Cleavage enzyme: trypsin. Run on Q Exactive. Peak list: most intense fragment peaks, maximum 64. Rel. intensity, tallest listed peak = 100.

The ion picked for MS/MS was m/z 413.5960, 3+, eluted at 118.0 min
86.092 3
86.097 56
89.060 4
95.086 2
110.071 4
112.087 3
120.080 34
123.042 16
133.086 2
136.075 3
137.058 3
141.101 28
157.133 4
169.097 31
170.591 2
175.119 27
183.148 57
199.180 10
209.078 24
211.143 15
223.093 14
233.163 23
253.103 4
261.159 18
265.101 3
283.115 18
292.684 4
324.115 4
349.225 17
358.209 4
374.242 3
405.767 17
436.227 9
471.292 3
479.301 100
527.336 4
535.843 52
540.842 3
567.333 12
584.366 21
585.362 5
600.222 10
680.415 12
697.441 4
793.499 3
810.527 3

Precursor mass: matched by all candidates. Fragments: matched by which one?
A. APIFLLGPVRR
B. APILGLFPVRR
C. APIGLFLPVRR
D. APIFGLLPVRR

Select A (APIFLLGPVRR).

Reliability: very strong, 99%
What each peak is: Imm-L/I (86.097), Imm-R-NH3 (112.087), Imm-F (120.080), a2+ (141.101), b2+ (169.097), y1+ (175.119), int(PI-CO) (183.148), int(PI) (211.143), int(IF-CO) (233.163), int(IF) (261.159), y5++ (292.684), y6++ (349.225), int(PIF) (358.209), int(IFL) (374.242), y7++ (405.767), int(PIFL) (471.292), y8++ (479.301), y4+ (527.336), y9++ (535.843), y5-NH3+ (567.333), y5+ (584.366), y6-NH3+ (680.415), y6+ (697.441), y7-NH3+ (793.499), y7+ (810.527)